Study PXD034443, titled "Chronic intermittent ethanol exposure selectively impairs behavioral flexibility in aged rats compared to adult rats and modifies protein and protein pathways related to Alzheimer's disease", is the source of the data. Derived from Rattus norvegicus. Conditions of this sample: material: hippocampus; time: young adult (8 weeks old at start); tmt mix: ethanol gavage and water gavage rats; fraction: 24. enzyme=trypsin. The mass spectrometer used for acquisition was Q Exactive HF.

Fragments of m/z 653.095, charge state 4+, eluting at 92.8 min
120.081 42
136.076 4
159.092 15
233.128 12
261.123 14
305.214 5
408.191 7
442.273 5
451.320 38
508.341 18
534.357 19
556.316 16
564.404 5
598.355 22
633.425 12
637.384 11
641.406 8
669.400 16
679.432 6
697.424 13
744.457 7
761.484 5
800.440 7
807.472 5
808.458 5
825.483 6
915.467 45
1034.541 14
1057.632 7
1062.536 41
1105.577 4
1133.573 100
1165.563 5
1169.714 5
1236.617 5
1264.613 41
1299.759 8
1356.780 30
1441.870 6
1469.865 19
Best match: [TMTpro]-HNIMDFAMPYFIQVM[Oxidation]K[TMTpro] (prob. 0.99)
Mods: a TMTpro tag on the N-terminus, oxidation on M15 and a TMTpro tag on K16
Calculated monoisotopic mass: 2608.3501 Da
Explained intensity: 78%
Species: Rattus norvegicus
Order taken from the database: P9-I12
Ion assignments: y1+ at 451.320 | y2+ at 598.355 | y3+ at 697.424 | y4+ at 825.483 | b1+ at 442.273 | b2+ at 556.316 | b3+ at 669.400 | b4+ at 800.440 | b5+ at 915.467 | b6+ at 1062.536 | b7+ at 1133.573 | b8+ at 1264.613 | y2-CH4SO+ at 534.357 | y3-CH4SO+ at 633.425 | y4-CH4SO+ at 761.484 | y4-H2O+ at 807.472 | y4-NH3+ at 808.458 | a3+ at 641.406 | a6+ at 1034.541 | a7+ at 1105.577 | a8+ at 1236.617 | internal-PY-CO at 233.128 | internal-PY at 261.123 | internal-PYF at 408.191 | immonium F at 120.081 | immonium Y at 136.076 | cleaved tag at 305.214